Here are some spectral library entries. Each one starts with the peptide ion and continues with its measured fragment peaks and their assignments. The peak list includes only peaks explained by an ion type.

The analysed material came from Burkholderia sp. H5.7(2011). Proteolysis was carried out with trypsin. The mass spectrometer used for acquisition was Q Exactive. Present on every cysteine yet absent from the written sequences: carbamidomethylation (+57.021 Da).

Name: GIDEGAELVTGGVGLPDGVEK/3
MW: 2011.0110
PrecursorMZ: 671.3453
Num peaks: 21
143.118 578 a2
147.112 71 y1
159.076 65 int(TG)
171.113 176 b2
216.098 113 int(TGG)
245.077 64 int(DE)
270.108 77 int(PDG)
286.139 87 b3
322.667 149 y6^2
383.191 81 int(GLPD)
432.245 191 y4
498.221 159 int(PDGVE)
626.315 73 y6-H2O
644.326 999 y6
757.407 111 y7
785.363 85 b8
814.432 571 y8
884.439 66 b9
970.519 105 y10
1027.549 155 y11
1128.591 162 y12
Confidence: confident

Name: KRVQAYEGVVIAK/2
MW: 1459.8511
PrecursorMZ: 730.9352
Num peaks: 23
101.071 78 Imm-Q
129.102 614 y1-H2O
130.086 228 y1-NH3
136.075 64 Imm-Y
147.112 611 y1
200.139 90 y2-H2O
201.123 282 y2-NH3
213.160 64 int(VI)
218.150 999 y2
331.234 491 y3
430.300 91 y4
466.750 83 b8^2
516.285 721 b9^2
565.816 522 b10^2
586.391 65 y6
622.358 222 b11^2
722.424 70 prec-NH3^2
875.467 188 b7
1003.564 106 a9
1031.557 398 b9
1130.629 700 b10
1243.714 389 b11
1314.738 120 b12
Confidence: confident

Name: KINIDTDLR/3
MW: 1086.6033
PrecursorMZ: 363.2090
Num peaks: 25
84.081 520 Imm-K-NH3
86.097 999 Imm-L/I
88.040 425 Imm-D
101.107 47 a1
158.093 39 y1-NH3
175.119 338 y1
200.139 64 int(IN-CO)
201.123 57 int(ID-CO)
224.175 45 b2-H2O
228.134 82 int(IN)
229.118 50 int(ID)
271.176 70 y2-NH3
288.203 979 y2
338.221 67 b3-H2O
339.202 228 b3-NH3
356.228 241 b3
403.229 177 y3
441.319 109 a4
452.284 58 b4-NH3
469.314 126 b4
480.258 43 y8^2
504.277 220 y4
584.335 51 b5
601.294 141 y5-H2O
619.306 106 y5
Confidence: confident

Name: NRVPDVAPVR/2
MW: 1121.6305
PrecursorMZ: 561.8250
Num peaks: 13
175.119 959 y1
254.125 425 b2-NH3
271.151 274 b2
354.215 244 y3-NH3
541.347 999 y5
553.311 652 prec-NH3^2
582.300 802 b5
681.368 111 b6
752.403 357 b7
753.426 649 y7
852.493 237 y8
920.537 176 a9
948.530 136 b9
Confidence: confident

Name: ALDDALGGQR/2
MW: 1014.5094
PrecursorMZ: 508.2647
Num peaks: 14
84.045 90 Imm-Q-NH3
86.097 999 Imm-L/I
101.072 101 Imm-Q
157.134 783 a2
175.119 228 y1
185.129 249 b2
300.155 71 b3
302.099 86 int(DDA)
415.181 77 b4
417.221 481 y4
486.217 50 b5
530.306 299 y5
601.342 263 y6
831.396 681 y8
Confidence: confident